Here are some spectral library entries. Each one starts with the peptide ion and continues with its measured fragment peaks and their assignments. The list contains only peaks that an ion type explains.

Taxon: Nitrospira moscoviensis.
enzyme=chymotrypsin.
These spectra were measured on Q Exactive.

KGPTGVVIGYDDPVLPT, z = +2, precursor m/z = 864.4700
136.076	19	Y immonium
155.081	9	internal GP
169.134	10	internal PV-CO
183.149	6	internal LP-CO
197.129	7	internal PV
199.108	7	y_2-H2O
211.145	5	internal LP
217.119	100	y_2
310.211	3	internal PVL
330.203	9	y_3
451.149	5	internal GYDD
540.318	5	b_6
639.383	11	b_7
752.466	15	b_8
1087.576	5	b_11
1202.608	20	b_12
1398.730	7	b_14
1511.802	3	b_15
1512.809	4	b_15+i
Match confidence: 99%

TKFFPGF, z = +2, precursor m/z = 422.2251
70.066	82	P immonium
74.061	11	a_1
84.082	38	K-NH3 immonium
120.081	100	F immonium
127.087	3	internal PG-CO
155.081	18	internal PG
166.087	46	y_1
212.139	4	b_2-H2O
223.108	10	y_2
230.151	11	b_2
295.144	3	internal FF
311.173	4	b_5^2
320.161	26	y_3
359.209	6	b_3-H2O
377.219	6	b_3
524.286	6	b_4
Match confidence: 99%